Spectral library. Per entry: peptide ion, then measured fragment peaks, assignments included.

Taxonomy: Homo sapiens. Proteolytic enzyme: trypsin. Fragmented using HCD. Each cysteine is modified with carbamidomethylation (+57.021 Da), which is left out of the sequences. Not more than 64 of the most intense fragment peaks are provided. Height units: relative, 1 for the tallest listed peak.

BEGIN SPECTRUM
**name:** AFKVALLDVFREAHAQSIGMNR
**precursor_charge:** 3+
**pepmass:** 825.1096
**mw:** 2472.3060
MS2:
120.081 (0.06) [F immonium]
129.103 (0.59)
136.076 (0.07)
175.119 (0.17) [y1]
191.118 (0.10) [a2]
233.129 (0.06)
359.192 (0.38)
441.695 (0.06)
446.276 (0.35) [b4]
490.234 (0.14)
505.755 (0.31)
517.316 (0.18) [b5]
536.213 (0.06)
542.771 (0.06) [y10 2+]
543.279 (0.10)
603.321 (0.12)
623.248 (0.15)
630.398 (0.12) [b6]
686.619 (0.06)
724.308 (0.21)
743.486 (0.05) [b7]
750.380 (0.24)
752.412 (0.46) [y20 3+]
754.304 (0.14)
758.872 (0.11) [y13 2+]
762.655 (0.30)
763.322 (0.41)
795.011 (0.06)
795.341 (0.11)
799.448 (0.15) [b14 2+]
802.102 (0.10)
805.407 (0.19) [y7]
808.418 (0.32) [y14 2+]
811.097 (0.10)
819.106 (0.06) [precursor-H2O 3+]
819.438 (0.29) [precursor-NH3 3+]
820.460 (0.07)
820.867 (0.12)
821.604 (0.09)
834.968 (0.14) [b15 2+]
850.026 (0.10)
865.928 (0.30) [y15 2+]
876.434 (0.17) [y8]
892.423 (0.05)
898.386 (0.11)
899.042 (0.18)
914.430 (0.06)
922.469 (0.47) [y16 2+]
930.907 (0.12)
936.413 (0.12)
979.004 (0.46) [y17 2+]
980.029 (0.22)
980.445 (0.05)
1010.504 (0.40)
1012.497 (0.06)
1013.487 (0.11) [y9]
1014.529 (1.00) [y18 2+]
1029.917 (0.12)
1064.062 (0.67) [y19 2+]
1125.514 (0.20)
1126.544 (0.05)
1128.614 (0.19)
1143.483 (0.24)
1239.618 (0.06)
END SPECTRUM
Confidence in the match: 0.99

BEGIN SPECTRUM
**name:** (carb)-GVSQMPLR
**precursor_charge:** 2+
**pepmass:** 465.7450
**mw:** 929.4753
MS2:
101.035 (0.05) [b1]
101.071 (0.05) [Q immonium]
105.066 (0.06)
115.050 (0.02)
115.087 (0.02)
120.081 (0.02)
129.102 (0.25)
136.076 (0.11)
157.097 (0.10)
159.092 (0.02)
172.108 (0.16) [a2]
175.119 (0.14) [y1]
181.061 (0.03)
187.108 (0.02) [internal VS]
193.132 (0.02)
198.087 (0.03) [internal SQ-H2O]
199.071 (0.02)
200.103 (0.47) [b2]
207.113 (0.02)
216.098 (0.26) [internal SQ]
226.118 (0.03)
244.129 (0.03)
259.140 (0.02) [a3]
269.124 (0.09) [b3-H2O]
286.151 (0.02)
287.135 (0.10) [b3]
288.202 (0.02) [y2]
304.161 (0.02)
313.675 (0.04)
315.166 (0.02) [internal VSQ]
322.681 (0.02) [y5 2+]
334.164 (0.02)
347.138 (0.02) [internal SQM]
357.192 (0.02) [y6-H2O 2+]
357.683 (0.06) [y6-NH3 2+]
366.197 (0.05) [y6 2+]
368.229 (0.06) [y3-NH3]
371.155 (0.02)
385.255 (0.54) [y3]
397.183 (0.05) [b4-H2O]
406.725 (0.02) [y7-H2O 2+]
415.193 (0.04) [b4]
426.723 (0.04)
435.236 (0.05)
446.238 (0.06)
456.739 (0.02) [precursor-H2O 2+]
473.282 (0.03)
499.269 (0.02) [y4-NH3]
516.296 (0.54) [y4]
518.295 (0.03)
522.267 (0.03)
559.322 (0.03)
601.342 (0.03)
626.344 (0.02)
627.327 (0.07) [y5-NH3]
644.354 (0.31) [y5]
646.328 (0.02)
651.309 (0.03)
713.375 (0.04) [y6-H2O]
714.360 (0.07) [y6-NH3]
731.386 (1.00) [y6]
757.359 (0.02)
815.374 (0.02)
830.454 (0.03) [y7]
END SPECTRUM
Confidence in the match: 0.99

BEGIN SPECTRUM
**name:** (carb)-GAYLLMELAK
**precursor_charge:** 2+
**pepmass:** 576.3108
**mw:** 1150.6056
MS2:
101.035 (0.12) [b1]
101.071 (0.04)
104.053 (0.03) [M immonium]
119.049 (0.07)
120.081 (0.16)
129.102 (0.12) [y1-H2O]
130.086 (0.05) [y1-NH3]
132.102 (0.04)
136.076 (1.00) [Y immonium]
137.116 (0.04)
143.081 (0.02)
144.077 (0.04) [a2]
147.113 (0.10) [y1]
155.127 (0.03)
157.097 (0.06)
163.086 (0.03)
172.072 (0.23) [b2]
175.119 (0.03)
185.127 (0.03) [internal LA]
191.082 (0.03)
199.181 (0.03)
200.103 (0.05)
200.139 (0.02) [y2-H2O]
201.123 (0.04) [y2-NH3]
207.113 (0.03)
218.150 (0.09) [y2]
234.144 (0.04)
240.098 (0.04)
249.159 (0.10) [internal YL-CO]
258.108 (0.06)
261.090 (0.03) [internal ME]
263.139 (0.06)
270.144 (0.03)
277.154 (0.04) [internal YL]
285.156 (0.04)
288.155 (0.03)
288.203 (0.03)
292.129 (0.04)
307.140 (0.18) [a3]
314.170 (0.04) [internal ELA]
331.233 (0.09) [y3]
335.135 (0.40) [b3]
355.070 (0.04)
357.177 (0.04)
374.175 (0.06) [internal LME]
378.166 (0.03)
387.223 (0.02)
406.747 (0.03)
448.220 (0.13) [b4]
456.281 (0.02)
460.276 (0.06) [y4]
487.258 (0.04) [internal LLME]
527.318 (0.03)
532.320 (0.02)
533.329 (0.03)
561.303 (0.04) [b5]
591.316 (0.20) [y5]
640.401 (0.04)
704.401 (0.51) [y6]
753.486 (0.04)
796.465 (0.04)
817.485 (0.30) [y7]
901.404 (0.02)
980.547 (0.08) [y8]
END SPECTRUM
Confidence in the match: 0.99